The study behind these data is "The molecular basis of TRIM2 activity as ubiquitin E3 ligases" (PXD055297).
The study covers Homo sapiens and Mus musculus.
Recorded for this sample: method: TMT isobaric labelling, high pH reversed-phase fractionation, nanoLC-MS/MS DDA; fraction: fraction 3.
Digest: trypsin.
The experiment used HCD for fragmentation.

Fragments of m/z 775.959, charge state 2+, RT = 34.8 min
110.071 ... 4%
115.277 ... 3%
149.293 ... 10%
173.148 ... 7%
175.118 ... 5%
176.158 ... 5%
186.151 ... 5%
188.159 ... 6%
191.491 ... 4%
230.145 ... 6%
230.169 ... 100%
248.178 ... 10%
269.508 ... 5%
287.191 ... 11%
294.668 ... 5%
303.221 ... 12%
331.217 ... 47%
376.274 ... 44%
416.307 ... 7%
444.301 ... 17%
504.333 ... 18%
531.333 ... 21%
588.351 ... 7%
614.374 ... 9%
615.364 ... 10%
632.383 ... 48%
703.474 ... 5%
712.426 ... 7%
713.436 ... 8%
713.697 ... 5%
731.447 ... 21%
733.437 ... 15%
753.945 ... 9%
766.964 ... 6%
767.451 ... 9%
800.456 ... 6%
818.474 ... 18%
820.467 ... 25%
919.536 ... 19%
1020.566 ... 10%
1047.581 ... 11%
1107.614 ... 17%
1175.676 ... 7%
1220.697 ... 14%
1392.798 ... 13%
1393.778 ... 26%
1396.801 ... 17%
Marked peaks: 230.169 is tag ion; 303.221 is a1; 331.217 is b1; 376.274 is y1; 416.307 is a2; 444.301 is b2; 504.333 is y2; 531.333 is b3; 614.374 is b4-H2O; 615.364 is y3-NH3; 632.383 is b4; 713.436 is b5-H2O; 731.447 is b5; 733.437 is y4; 766.964 is p-H2O²⁺; 767.451 is p-NH3²⁺; 818.474 is b6; 820.467 is y5; 919.536 is b7; 1047.581 is b8; 1107.614 is y8; 1220.697 is y9
Shortlist:
- [TMT6plex]-TLSTVSTQQK[TMT6plex] (0.99)
Formula: C61[13C]8H121N15[15N]2O22
Cleavages seen: 9 of 9
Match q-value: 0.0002
Protein match: Golgin subfamily A member 2 (Golga2, Q921M4)
Species: Mus musculus
Measured neutral mass: 1549.903 Da
Residues the ladder does not order: none